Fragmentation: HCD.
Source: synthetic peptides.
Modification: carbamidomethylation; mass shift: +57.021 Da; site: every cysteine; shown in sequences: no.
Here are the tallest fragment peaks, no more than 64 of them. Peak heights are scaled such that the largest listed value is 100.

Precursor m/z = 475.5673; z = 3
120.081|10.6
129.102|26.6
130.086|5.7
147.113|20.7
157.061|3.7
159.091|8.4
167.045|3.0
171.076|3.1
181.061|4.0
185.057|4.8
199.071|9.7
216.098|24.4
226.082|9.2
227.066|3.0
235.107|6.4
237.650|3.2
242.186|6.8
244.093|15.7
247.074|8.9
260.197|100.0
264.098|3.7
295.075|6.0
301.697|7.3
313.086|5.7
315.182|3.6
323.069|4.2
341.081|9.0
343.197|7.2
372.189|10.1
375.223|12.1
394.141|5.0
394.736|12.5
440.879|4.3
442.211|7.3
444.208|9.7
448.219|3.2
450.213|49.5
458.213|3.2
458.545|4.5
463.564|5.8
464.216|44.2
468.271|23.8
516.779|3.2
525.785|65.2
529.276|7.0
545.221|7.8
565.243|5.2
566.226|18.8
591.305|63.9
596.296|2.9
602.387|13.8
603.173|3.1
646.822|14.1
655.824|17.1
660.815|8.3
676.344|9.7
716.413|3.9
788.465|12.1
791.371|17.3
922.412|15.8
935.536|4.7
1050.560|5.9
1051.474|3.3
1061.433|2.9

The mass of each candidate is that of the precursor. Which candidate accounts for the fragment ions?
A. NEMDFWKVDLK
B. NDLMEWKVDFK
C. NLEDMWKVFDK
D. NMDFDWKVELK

(A)

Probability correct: 99%
Peak labels: 120.081 F immonium, 129.102 y1-H2O, 130.086 y1-NH3, 147.113 y1, 159.091 W immonium, 216.098 a2, 226.082 b2-H2O, 227.066 b2-NH3, 237.650 y4++, 242.186 y2-H2O, 244.093 b2, 247.074 int. MD, 260.197 y2, 301.697 y5++, 315.182 int. WK, 343.197 int. KVD, 375.223 y3, 394.141 int. MDF, 394.736 y6++, 468.271 y7++, 516.779 y8-H2O++, 525.785 y8++, 529.276 int. WKVD, 591.305 y9++, 602.387 y5, 646.822 y10-H2O++, 655.824 y10++, 788.465 y6, 935.536 y7, 1050.560 y8